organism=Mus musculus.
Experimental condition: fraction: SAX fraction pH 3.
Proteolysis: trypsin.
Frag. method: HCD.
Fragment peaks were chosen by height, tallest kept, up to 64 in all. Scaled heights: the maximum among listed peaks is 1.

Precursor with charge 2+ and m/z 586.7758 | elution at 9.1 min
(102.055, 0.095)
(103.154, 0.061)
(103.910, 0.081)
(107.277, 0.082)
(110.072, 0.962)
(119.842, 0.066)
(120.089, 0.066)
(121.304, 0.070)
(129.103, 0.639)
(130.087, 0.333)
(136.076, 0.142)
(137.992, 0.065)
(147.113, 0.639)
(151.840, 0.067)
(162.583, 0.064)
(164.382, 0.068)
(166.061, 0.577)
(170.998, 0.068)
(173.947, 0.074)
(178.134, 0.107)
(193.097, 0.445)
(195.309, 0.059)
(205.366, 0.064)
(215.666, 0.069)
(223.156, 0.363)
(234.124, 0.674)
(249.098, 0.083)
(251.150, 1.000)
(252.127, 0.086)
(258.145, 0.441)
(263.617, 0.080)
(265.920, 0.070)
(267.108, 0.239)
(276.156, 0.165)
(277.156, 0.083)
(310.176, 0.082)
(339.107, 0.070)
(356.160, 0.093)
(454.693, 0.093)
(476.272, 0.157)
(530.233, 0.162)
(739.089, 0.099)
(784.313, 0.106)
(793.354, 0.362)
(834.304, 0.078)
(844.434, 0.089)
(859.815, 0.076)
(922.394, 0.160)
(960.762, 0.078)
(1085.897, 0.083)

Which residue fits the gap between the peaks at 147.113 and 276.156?
Subtraction gives 129.043, which matches the residue mass of glutamate (E) (129.043).

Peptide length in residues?
Length: 10 residues.

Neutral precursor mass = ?
In daltons, 1171.537, from (m/z − 1.00728) × 2.

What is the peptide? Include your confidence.
LHESDDSLEK
Probability: 99%

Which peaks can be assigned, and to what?
102.055 → Imm-E
110.072 → Imm-H
129.103 → y1-H2O
130.087 → y1-NH3
147.113 → y1
223.156 → a2
249.098 → internal-HE-H2O
251.150 → b2
258.145 → y2-H2O
267.108 → internal-HE
276.156 → y2
476.272 → y4
530.233 → y9 2+
784.313 → b7
793.354 → y7
922.394 → y8

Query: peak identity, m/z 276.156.
m/z 276.156 = y2; the last 2 residues (EK), charge 1+.

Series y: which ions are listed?
y1, y2, y4, y7, y8 and y9.

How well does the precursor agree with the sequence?
Calculation gives m/z 586.7751, hence an error of +1.2 ppm.

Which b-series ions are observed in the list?
b2 and b7.